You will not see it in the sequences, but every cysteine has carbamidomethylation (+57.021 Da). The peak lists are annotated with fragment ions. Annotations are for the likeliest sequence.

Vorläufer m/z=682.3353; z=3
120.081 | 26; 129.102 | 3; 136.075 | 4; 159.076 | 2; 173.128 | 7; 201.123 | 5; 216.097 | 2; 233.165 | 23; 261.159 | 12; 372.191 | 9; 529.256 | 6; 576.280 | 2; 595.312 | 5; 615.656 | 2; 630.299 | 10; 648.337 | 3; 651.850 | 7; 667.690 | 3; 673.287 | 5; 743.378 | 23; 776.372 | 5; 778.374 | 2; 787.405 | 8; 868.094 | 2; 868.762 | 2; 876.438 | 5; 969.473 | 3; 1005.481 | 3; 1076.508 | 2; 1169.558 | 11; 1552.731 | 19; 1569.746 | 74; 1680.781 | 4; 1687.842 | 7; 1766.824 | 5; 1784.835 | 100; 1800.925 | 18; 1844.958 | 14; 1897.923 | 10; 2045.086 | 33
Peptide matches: unidentified
Neutral mass: 2043.984 Da

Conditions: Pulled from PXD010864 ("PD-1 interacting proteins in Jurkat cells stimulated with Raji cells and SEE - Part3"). Organism(s): Homo sapiens. The sample: strain: Jurkat T cells with Raji B cells; material: cell lysate; extract: Strep-Tactin affinity purification of PD-1 complexes. Proteolysis was carried out with trypsin. Instrument = Orbitrap Fusion Lumos. Processing: isotope clusters collapsed and converted to charge 1; other peaks left as measured.